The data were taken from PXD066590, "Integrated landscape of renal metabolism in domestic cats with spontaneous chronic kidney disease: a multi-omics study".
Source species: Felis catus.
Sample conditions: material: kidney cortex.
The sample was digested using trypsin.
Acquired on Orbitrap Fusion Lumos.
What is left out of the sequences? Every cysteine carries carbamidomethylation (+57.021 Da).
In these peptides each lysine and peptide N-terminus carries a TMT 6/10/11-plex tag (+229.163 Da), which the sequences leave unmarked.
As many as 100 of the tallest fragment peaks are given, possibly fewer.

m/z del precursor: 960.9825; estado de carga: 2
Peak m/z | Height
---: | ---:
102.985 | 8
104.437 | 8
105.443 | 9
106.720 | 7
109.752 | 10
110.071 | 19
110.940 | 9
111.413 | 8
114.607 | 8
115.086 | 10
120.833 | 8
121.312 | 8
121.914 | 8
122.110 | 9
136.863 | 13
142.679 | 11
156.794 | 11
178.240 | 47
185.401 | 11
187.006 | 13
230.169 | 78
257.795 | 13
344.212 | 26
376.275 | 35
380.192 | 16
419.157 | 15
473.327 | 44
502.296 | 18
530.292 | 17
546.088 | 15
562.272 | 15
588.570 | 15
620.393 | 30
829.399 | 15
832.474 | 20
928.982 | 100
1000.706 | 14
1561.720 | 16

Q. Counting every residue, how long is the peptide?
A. Peptide length = 12 residues.

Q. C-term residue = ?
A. K = lysine.

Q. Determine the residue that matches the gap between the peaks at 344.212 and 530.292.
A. gap=186.080; residue=tryptophan (W); residue mass=186.079

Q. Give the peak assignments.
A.
ion	m/z
y1	376.275
y2	473.327
y3	620.393
y5	832.474
b1	344.212
b2	530.292
b5	829.399
a2	502.296
cleaved tag	230.169

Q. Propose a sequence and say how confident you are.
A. {"NWPSDEMPDFPK": "99%"}

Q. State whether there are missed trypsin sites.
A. Count: 0.

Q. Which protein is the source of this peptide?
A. Rho GTPase activating protein 1 (ARHGAP1, A0ABI7XR39), residues 32 to 43.

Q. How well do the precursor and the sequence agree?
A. That is an error of +0.6 ppm, since the calculated m/z is 960.9819.